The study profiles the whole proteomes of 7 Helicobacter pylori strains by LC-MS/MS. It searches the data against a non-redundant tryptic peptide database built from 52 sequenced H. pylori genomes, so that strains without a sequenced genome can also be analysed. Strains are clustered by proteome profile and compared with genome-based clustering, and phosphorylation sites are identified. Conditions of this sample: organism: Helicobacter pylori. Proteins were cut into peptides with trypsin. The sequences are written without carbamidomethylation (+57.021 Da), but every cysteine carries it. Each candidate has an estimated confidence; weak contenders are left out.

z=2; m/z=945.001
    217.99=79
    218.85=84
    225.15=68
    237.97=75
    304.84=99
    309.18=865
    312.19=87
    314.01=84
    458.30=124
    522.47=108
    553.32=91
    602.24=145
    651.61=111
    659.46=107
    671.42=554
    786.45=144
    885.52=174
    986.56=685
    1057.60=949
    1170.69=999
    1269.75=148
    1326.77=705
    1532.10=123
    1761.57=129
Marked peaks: 458.30 y4; 671.42 y6 +GR; 786.45 y7 +D; 885.52 y8 +V; 986.56 y9 +T; 1057.60 y10 +A; 1170.69 y11 +L; 1269.75 y12 +V; 1326.77 y13 +G; 602.24 b7-H2O
Possible identities:
  TTDSSAGVLATVDGRPITK (0.99)
Monoisotopic mass: 1887.9902 Da; Intensity explained: 69%; Bond coverage: 9 of 18; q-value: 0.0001; Protein: Putative peptidyl-prolyl cis-trans isomerase HP_0175 (HP_0175, P56112); Observed mass: 1887.987 Da; Order taken from the database: T1-A6, G14-R15, P16-K19